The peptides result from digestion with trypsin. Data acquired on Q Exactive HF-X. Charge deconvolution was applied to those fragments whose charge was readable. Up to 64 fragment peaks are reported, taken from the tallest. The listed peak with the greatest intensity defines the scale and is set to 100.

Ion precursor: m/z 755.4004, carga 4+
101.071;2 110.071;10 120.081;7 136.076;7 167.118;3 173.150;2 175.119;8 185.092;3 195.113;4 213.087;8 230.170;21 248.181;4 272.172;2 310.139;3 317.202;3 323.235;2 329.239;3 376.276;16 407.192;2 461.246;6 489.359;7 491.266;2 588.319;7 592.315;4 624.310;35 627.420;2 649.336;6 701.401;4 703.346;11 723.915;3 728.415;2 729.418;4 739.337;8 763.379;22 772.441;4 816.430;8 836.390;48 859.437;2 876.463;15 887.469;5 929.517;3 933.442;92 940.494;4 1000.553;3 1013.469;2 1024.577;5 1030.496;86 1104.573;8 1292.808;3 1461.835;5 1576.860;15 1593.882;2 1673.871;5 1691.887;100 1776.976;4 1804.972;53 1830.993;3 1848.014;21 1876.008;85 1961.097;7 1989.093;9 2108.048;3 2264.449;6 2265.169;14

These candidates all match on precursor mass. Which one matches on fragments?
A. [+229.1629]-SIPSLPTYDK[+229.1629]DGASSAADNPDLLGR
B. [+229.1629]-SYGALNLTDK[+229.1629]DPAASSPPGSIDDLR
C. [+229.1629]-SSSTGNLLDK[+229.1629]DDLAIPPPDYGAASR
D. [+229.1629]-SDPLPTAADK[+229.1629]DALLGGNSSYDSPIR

The answer is C. Matches (b and y ions) = 2 for A, 4 for B, 20 for C and 3 for D.

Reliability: 0.99
Peak annotations: 175.12 is y(1), 461.25 is y(5), 624.31 is y(6), 739.34 is y(7), 836.39 is y(8), 933.44 is y(9), 1030.50 is y(10), 317.20 is b(1), 491.27 is b(3), 592.32 is b(4), 649.34 is b(5), 763.38 is b(6), 876.46 is b(7), 1104.57 is b(9), 1461.84 is b(10), 1576.86 is b(11), 1691.89 is b(12), 1804.97 is b(13), 1876.01 is b(14), 1989.09 is b(15), 1013.47 is y(10)-NH3, 859.44 is b(7)-NH3, 1673.87 is b(12)-H2O, 1776.98 is a(13), 1848.01 is a(14), 1961.10 is a(15), 167.12 is internal PP-CO, 185.09 is internal PD-CO, 195.11 is internal PP, 213.09 is internal PD, 310.14 is internal PPD, 407.19 is internal PPPD, 588.32 is internal DK[+229.1629]D, 701.40 is internal LDK[+229.1629]D, 703.35 is internal DK[+229.1629]DD, 136.08 is immonium Y, 230.17 is intact tag